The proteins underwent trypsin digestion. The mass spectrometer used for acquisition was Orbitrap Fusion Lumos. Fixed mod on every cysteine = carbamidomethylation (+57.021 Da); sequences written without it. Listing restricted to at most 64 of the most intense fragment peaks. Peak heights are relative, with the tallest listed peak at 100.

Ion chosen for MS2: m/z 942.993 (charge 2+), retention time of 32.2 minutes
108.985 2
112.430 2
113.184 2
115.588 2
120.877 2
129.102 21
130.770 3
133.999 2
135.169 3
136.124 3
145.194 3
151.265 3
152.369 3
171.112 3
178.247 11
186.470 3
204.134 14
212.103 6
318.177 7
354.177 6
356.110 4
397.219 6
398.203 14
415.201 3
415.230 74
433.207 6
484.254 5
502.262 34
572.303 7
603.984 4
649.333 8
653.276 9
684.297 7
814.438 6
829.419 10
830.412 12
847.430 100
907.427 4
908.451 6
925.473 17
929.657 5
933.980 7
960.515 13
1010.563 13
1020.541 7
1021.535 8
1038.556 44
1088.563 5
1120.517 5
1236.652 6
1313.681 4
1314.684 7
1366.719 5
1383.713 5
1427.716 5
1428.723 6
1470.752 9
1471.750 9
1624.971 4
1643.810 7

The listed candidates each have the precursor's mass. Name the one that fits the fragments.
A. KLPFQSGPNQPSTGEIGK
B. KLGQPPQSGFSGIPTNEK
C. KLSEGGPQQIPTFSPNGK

C, sequence KLSEGGPQQIPTFSPNGK.

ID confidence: near certain, 99%
Ions assigned: 204.134 (y(2) +GK), 318.177 (y(3) +N), 415.230 (y(4) +P), 502.262 (y(5) +S), 649.333 (y(6) +F), 847.430 (y(8) +PT), 960.515 (y(9) +I), 1088.563 (y(10) +Q), 1313.681 (y(12) +PQ), 1427.716 (y(14) +GG), 1643.810 (y(16) +SE), 572.303 (b(6)), 925.473 (b(9) +PQQ), 1038.556 (b(10) +I), 1236.652 (b(12) +PT), 1383.713 (b(13) +F), 1470.752 (b(14) +S), 129.102 (y(1)-H2O), 397.219 (y(4)-H2O), 398.203 (y(4)-NH3), 484.254 (y(5)-H2O), 829.419 (y(8)-H2O), 908.451 (b(9)-NH3), 1020.541 (b(10)-H2O), 1021.535 (b(10)-NH3), 1010.563 (a(10)), 933.980 (parent-H2O++), 212.103 (int(PN)), 354.177 (int(PQQ)), 433.207 (int(PTFS)), 1428.723 (y(14) 13C), 1471.750 (b(14) 13C)